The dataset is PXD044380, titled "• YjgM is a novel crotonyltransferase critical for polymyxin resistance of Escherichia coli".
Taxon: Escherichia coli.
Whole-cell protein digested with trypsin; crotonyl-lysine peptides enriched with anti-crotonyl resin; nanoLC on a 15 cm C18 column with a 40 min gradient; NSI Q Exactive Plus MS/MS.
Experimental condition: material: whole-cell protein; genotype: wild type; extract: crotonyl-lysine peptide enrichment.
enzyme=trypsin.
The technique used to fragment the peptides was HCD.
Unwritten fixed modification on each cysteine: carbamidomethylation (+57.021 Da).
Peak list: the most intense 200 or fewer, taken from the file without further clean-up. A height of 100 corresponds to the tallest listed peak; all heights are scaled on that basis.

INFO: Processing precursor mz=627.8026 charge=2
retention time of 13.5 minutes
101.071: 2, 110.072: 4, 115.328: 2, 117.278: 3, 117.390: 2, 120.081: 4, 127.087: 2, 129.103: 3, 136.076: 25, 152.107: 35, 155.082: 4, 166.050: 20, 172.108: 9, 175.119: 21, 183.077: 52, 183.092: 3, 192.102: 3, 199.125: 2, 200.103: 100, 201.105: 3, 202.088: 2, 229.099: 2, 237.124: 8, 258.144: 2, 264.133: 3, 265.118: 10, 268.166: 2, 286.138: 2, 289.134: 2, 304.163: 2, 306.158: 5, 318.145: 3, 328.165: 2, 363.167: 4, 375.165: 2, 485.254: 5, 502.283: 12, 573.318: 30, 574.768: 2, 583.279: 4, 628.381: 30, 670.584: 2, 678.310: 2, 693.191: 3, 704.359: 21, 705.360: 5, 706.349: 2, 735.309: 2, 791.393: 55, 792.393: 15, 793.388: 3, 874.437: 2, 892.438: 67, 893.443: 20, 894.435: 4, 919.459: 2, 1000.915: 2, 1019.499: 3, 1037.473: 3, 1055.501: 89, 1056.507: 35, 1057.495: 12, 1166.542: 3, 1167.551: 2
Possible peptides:
1. AQYTSMAK(+68.03)MR (high)
Mods: crotonylation on K8
Formula: C53H87N15O16S2
Precursor mass error: +0.8 ppm
Bonds covered: 8 of 9
Protein: Membrane protein insertase YidC (yidC, P65625)
Position in protein: 375-384
Assigned peaks: 101.071: imm. Q, 136.076: imm. Y, 172.108: a2+, 175.119: y1+, 183.077: b2-NH3+, 200.103: b2+, 201.105: b2+ 13C, 237.124: internal YT-CO, 265.118: internal YT, 268.166: internal AK(+68.03), 289.134: y2-NH3+, 306.158: y2+, 363.167: b3+, 485.254: y3-NH3+, 502.283: y3+, 573.318: y4+, 583.279: y9-H2O++, 704.359: y5+, 705.360: y5+ 13C, 735.309: b7-H2O+, 791.393: y6+, 792.393: y6+ 13C, 892.438: y7+, 893.443: y7+ 13C, 1055.501: y8+, 1056.507: y8+ 13C, 1166.542: y9-NH3+, 1167.551: y9-NH3+ 13C